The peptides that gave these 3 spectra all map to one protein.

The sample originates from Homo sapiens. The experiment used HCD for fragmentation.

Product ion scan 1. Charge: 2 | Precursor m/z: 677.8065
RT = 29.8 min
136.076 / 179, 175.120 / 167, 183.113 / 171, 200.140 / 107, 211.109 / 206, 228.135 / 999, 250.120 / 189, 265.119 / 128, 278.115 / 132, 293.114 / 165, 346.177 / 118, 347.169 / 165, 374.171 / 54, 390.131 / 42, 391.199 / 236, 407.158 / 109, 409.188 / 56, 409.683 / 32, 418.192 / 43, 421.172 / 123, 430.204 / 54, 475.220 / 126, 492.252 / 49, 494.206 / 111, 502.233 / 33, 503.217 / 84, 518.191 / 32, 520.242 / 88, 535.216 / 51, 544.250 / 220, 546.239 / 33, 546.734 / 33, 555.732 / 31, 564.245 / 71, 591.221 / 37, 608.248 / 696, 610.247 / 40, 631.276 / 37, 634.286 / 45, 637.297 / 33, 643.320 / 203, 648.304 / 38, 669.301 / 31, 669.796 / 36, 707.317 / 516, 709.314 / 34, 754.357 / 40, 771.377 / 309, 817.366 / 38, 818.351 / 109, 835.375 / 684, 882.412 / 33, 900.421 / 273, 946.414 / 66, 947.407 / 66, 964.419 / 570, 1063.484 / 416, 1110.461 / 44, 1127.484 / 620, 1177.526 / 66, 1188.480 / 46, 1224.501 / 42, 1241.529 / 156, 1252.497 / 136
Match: INYEQVNM(ox)GDR - 0.99
Fragment ions: imm. Y (136.08), y1 (175.12), a2 (200.14), b2-NH3 (211.11), b2 (228.14), int(NY-CO) (250.12), int(YE-CO) (265.12), int(NY) (278.12), int(YE) (293.11), y3 (347.17), b3-NH3 (374.17), b3 (391.20), int(NYE) (407.16), y7-H2O²⁺ (409.19), y7²⁺ (418.19), int(YEQ) (421.17), y4-CH4SO (430.20), y4 (494.21), b4-H2O (502.23), b4-NH3 (503.22), b4 (520.24), int(NYEQ) (535.22), y5-CH4SO (544.25), y9-NH3²⁺ (555.73), y9²⁺ (564.25), y5-NH3 (591.22), y5 (608.25), b5-NH3 (631.28), y6-CH4SO (643.32), b5 (648.30), precursor-NH3²⁺ (669.30), y6 (707.32), y7-CH4SO (771.38), y7-H2O (817.37), y7-NH3 (818.35), y7 (835.38), y8-CH4SO (900.42), y8-H2O (946.41), y8 (964.42), y9-CH4SO (1063.48), y9-NH3 (1110.46), y9 (1127.48), y10-CH4SO (1177.53), y10-NH3 (1224.50), y10 (1241.53)

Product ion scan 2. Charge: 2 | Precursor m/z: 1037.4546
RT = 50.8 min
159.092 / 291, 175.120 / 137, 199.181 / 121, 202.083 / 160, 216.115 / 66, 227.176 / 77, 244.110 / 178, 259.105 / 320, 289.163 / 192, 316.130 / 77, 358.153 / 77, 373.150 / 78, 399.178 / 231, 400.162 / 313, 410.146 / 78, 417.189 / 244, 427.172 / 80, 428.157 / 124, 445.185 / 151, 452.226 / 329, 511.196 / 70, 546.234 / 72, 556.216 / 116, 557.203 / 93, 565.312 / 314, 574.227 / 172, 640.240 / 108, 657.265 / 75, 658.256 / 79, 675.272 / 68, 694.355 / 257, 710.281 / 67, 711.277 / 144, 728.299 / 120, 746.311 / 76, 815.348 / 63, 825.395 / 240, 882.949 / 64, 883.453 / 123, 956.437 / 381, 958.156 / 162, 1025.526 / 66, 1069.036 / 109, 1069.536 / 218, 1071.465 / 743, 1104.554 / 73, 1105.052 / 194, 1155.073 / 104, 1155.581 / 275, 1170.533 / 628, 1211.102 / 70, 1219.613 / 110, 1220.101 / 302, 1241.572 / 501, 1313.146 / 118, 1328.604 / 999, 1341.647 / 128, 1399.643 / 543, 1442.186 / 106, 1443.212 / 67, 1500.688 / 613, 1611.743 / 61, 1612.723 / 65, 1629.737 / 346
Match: SNGWETASAVDMMELYNR - 0.99
Fragment ions: imm. W (159.09), y1 (175.12), b2 (202.08), int(GW-CO) (216.12), int(GW) (244.11), b3 (259.11), y2 (289.16), int(WE) (316.13), int(NGW) (358.15), int(GWE) (373.15), a4 (417.19), b4-H2O (427.17), b4-NH3 (428.16), b4 (445.19), y3 (452.23), a5 (546.23), b5-H2O (556.22), b5-NH3 (557.20), y4 (565.31), b5 (574.23), b6-H2O (657.27), b6-NH3 (658.26), b6 (675.27), y5 (694.36), b7-H2O (728.30), b7 (746.31), y6 (825.40), y7 (956.44), y8 (1071.47), y9 (1170.53), y10 (1241.57), y11 (1328.60), y12 (1399.64), y13 (1500.69), y14 (1629.74)

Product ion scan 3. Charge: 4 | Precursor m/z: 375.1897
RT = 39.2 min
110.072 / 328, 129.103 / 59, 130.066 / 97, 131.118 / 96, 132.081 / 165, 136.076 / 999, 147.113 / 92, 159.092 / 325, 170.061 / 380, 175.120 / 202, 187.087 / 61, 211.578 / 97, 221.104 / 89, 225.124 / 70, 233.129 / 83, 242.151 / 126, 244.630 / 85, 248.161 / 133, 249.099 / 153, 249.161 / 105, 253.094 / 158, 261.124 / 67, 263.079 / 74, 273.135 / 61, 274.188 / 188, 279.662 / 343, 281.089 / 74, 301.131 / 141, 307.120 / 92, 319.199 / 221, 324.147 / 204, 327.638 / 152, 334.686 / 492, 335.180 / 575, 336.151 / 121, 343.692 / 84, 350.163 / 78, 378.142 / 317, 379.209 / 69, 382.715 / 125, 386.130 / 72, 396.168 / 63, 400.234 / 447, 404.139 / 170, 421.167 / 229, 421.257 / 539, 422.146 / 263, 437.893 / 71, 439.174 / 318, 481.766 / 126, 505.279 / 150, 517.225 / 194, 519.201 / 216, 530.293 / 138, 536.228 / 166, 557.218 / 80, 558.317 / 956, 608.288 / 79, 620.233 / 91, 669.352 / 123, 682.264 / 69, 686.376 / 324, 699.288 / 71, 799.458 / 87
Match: WHDPYIQHFVR - 0.99
Fragment ions: imm. H (110.07), imm. Y (136.08), imm. W (159.09), y1 (175.12), int(PY-CO) (233.13), int(IQ) (242.15), int(HD) (253.09), int(PY) (261.12), y2 (274.19), y4²⁺ (279.66), b2 (324.15), y5-NH3²⁺ (335.18), y5²⁺ (343.69), int(IQH) (379.21), y6²⁺ (400.23), b3-H2O (421.17), y3 (421.26), y10³⁺ (437.89), b3 (439.17), y7²⁺ (481.77), y8²⁺ (530.29), b4 (536.23), y4 (558.32), y5-NH3 (669.35), y5 (686.38), b5 (699.29), y6 (799.46)

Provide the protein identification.
Leucine carboxyl methyltransferase 1 (LCMT1, Q9UIC8).

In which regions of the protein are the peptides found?
WHDPYIQHFVR (46-56), INYEQVNMGDR (226-236), SNGWETASAVDMMELYNR (270-287).

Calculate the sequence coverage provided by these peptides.
That is 40 of 334 residues, so 12%.